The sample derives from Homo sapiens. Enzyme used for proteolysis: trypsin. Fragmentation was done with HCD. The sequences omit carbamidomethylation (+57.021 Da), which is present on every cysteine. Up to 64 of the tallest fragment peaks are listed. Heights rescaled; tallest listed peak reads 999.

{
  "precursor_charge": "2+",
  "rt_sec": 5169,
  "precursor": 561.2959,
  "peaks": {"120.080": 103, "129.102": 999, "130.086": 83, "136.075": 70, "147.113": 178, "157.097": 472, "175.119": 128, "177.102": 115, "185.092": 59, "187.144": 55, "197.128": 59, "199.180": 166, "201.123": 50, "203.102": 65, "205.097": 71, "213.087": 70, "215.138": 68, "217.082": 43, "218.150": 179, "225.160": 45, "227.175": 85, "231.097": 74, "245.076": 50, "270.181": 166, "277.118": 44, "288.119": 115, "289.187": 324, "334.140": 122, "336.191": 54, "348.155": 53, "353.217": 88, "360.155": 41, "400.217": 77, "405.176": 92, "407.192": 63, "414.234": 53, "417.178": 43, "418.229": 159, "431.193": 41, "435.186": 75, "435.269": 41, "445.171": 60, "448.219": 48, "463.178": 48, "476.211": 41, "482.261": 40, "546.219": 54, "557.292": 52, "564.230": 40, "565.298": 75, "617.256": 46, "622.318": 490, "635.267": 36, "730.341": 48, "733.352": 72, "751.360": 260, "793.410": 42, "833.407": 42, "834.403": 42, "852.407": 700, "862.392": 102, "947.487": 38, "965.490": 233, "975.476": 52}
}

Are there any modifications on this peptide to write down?
Yes. Modification(s): carbamylation on the N-terminus.

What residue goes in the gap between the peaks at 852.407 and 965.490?
Here the gap is 113.083, a match for leucine or isoleucine (L/I) with its residue mass of 113.084.

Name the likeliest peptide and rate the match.
* (carb)-IITEGFEAAK (near certain, 99%)

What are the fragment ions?
a1 129.102
y8 852.407
y6 622.318
b1 157.097
y3 289.187
y7 751.360
y9 965.490
y2 218.150
y1 147.113
b2 270.181
y4 418.229
internal EGF 334.140
internal TEG 288.119
internal GF-CO 177.102
imm. F 120.080
internal GFEA 405.176
b3-H2O 353.217
y1-NH3 130.086
y4-H2O 400.217
internal TEGF 435.186
y5 565.298
internal TE 231.097
y7-H2O 733.352
internal GF 205.097
internal TE-H2O 213.087
internal IT 215.138
internal TE-CO 203.102
internal IT-H2O 197.128
internal IT-CO 187.144
internal FEA 348.155
b5 557.292
b9 975.476
y2-NH3 201.123
internal EGFE 463.178
internal FE 277.118
y8-H2O 834.403
b7 833.407
b4-H2O 482.261
y9-H2O 947.487

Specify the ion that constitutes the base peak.
The ion a1 accounts for m/z 129.102: the first residue (I), charge 1+, minus CO.

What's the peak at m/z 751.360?
What appears at m/z 751.360 is y7, namely the last 7 residues (EGFEAAK), charge 1+.